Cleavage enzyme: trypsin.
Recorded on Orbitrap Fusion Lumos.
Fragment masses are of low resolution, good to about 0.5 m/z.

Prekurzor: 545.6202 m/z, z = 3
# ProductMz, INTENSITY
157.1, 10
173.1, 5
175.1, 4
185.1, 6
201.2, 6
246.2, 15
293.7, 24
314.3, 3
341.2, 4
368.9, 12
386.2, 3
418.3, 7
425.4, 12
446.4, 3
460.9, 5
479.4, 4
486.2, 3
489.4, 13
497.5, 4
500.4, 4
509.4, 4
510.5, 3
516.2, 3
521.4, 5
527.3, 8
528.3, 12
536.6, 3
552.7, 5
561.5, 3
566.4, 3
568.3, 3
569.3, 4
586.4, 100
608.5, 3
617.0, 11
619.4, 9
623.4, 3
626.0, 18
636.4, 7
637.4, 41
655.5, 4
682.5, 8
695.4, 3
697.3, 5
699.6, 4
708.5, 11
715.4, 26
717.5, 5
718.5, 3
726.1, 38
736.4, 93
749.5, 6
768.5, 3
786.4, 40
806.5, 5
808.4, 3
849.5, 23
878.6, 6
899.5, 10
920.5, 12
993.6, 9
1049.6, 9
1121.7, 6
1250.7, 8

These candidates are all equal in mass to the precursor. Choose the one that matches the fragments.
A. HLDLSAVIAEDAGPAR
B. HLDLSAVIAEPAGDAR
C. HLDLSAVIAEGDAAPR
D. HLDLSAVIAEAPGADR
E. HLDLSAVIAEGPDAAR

Answer: B

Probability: 0.99
Identified fragments:
175.1 → y1 +R
246.2 → y2 +A
418.3 → y4 +GD
489.4 → y5 +A
586.4 → y6 +P
293.7 → y6²⁺
715.4 → y7 +E
786.4 → y8 +A
899.5 → y9 +I
749.5 → y15²⁺
479.4 → b4
566.4 → b5 +S
637.4 → b6 +A
736.4 → b7 +V
368.9 → b7²⁺
849.5 → b8 +I
425.4 → b8²⁺
920.5 → b9 +A
460.9 → b9²⁺
1049.6 → b10 +E
695.4 → b14²⁺
157.1 → y1-H2O
568.3 → y6-H2O
569.3 → y6-NH3
697.3 → y7-H2O
619.4 → b6-H2O
708.5 → a7